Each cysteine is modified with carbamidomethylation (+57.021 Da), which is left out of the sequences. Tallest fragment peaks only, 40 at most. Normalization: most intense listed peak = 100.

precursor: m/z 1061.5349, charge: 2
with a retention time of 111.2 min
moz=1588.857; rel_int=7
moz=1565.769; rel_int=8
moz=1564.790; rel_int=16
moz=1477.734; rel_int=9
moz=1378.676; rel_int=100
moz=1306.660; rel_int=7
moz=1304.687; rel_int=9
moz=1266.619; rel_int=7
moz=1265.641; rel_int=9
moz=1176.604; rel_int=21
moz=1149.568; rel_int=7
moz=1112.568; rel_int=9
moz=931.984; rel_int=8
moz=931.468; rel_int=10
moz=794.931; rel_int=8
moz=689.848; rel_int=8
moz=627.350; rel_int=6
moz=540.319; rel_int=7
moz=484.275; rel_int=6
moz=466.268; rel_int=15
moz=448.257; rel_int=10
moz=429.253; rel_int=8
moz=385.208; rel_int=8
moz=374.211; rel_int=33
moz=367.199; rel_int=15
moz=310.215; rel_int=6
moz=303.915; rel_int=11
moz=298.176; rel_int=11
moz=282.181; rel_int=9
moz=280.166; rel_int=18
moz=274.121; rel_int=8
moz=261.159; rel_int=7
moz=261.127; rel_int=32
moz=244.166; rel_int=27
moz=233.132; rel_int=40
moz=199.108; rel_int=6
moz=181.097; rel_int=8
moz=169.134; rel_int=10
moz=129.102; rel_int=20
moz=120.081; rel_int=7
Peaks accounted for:
1265.641 y11
1588.857 y14 +PLI
794.931 y14(2+)
274.121 b3 +AAM
129.102 y1-H2O
120.081 imm(F)
What it could be: {"AAMMEPLIGFAHGQINFFK": "60%", "anything else": "40%"}
Precursor neutral mass: 2121.055 Da

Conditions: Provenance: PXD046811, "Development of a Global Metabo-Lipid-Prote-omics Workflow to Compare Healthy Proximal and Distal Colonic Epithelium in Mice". The biological source of the sample is Mus musculus. The sample: genotype: wild type; health: healthy. Digestion: trypsin. The spectra come from Q Exactive HF-X, and fragmentation was by HCD.